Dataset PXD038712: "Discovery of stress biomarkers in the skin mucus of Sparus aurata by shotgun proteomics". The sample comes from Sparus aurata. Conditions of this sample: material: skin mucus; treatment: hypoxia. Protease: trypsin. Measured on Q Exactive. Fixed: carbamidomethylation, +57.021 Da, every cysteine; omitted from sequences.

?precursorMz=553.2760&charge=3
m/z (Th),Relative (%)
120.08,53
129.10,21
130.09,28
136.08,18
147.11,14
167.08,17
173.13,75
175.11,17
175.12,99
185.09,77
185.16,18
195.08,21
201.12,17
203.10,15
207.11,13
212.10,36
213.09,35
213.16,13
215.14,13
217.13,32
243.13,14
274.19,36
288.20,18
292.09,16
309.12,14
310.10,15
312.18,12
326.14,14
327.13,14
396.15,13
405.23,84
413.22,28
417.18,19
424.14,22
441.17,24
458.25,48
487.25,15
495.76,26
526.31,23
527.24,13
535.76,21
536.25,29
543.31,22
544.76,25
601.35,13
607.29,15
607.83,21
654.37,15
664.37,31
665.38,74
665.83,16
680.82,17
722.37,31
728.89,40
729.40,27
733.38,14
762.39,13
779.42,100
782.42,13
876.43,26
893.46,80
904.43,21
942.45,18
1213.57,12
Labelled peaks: 120.08 Imm-F, 173.13 a(2)+, 175.12 y(1)+, 201.12 b(2)+, 312.18 y(2)+, 413.22 y(3)+, 417.18 internal PFGD, 526.31 y(4)+, 607.29 y(10)++, 654.37 y(5)+, 680.82 y(11)++, 782.42 y(6)+, 942.45 y(7)+, 1213.57 y(10)+
Best hit: SLPFGDVCQQLTHR (99%)
Theoretical neutral mass: 1656.8042 Da | Error: +1.2 ppm | Bond coverage: 10 of 13 | Organism: Sparus aurata | Measured neutral mass: 1656.806 Da